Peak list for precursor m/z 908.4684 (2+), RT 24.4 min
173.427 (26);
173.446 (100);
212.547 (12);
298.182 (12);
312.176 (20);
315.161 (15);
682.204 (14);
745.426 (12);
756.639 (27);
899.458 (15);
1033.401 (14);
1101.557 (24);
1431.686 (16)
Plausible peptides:
1. GITITSAATTASWKDHR (0.90)
Modifications: none; Chemical formula: C78H126N24O26; Theoretical neutral mass: 1814.9275 Da; Error: -2.9 ppm; Explained intensity: 24%; Bonds covered: 4 of 16; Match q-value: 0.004; Protein match: Elongation factor G (fusA, Q18CF4); Protein positions: 60-76; Precursor neutral mass: 1814.922 Da; Residues the ladder does not order: G1-I4, T5-A8, A11-D15, H16-R17
Matched peaks: 312.176 y2; 899.458 y7; 1101.557 y9; 1431.686 y13

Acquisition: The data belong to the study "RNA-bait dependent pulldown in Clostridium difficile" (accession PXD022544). The sample was taken from Clostridioides difficile 630. Bait RNAs coupled to adaptor-biotin streptavidin Dynabeads M-270; lysate applied, washed, eluted with LDS sample buffer; LC-MS/MS on Orbitrap Fusion. Recorded for this sample: strain: 630; material: cell lysate; extract: RNA-bait pull-down eluate (streptavidin beads). The peptides come from proteins digested with trypsin. MS/MS on Orbitrap Fusion, fragmentation by HCD.